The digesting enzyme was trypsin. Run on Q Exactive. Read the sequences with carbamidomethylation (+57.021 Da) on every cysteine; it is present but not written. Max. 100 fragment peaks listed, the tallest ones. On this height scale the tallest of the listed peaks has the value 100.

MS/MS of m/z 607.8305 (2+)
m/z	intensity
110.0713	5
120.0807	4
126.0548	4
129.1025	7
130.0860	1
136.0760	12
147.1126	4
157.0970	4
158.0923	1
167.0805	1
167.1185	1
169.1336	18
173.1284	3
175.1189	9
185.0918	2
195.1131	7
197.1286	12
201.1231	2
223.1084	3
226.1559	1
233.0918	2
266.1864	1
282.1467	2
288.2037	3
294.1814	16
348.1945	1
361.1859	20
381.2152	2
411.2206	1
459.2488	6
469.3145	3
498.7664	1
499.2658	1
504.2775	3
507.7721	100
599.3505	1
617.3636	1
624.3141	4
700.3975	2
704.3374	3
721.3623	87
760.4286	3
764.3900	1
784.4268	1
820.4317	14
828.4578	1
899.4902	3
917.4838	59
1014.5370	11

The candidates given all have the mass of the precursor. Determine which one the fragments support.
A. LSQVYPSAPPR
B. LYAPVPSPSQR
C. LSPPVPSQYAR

Which one? C, LSPPVPSQYAR. Matches among the b and y ions: 4 for A, 2 for B and 10 for C.

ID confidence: very high, 99%
Fragment annotation: imm Y at 136.0760 | internal-SP-CO at 157.0970 | y1-NH3 at 158.0923 | internal-SP-H2O at 167.0805 | internal-PP-CO at 167.1185 | internal-PV-CO at 169.1336 | a2 at 173.1284 | y1 at 175.1189 | internal-SP at 185.0918 | internal-PP at 195.1131 | internal-PV at 197.1286 | b2 at 201.1231 | internal-SPP at 282.1467 | internal-PPV at 294.1814 | y6^2 at 361.1859 | internal-SPPV at 381.2152 | y8^2 at 459.2488 | y9-H2O^2 at 498.7664 | y9^2 at 507.7721 | y5 at 624.3141 | y6-NH3 at 704.3374 | y6 at 721.3623 | y7 at 820.4317 | y8 at 917.4838 | y9 at 1014.5370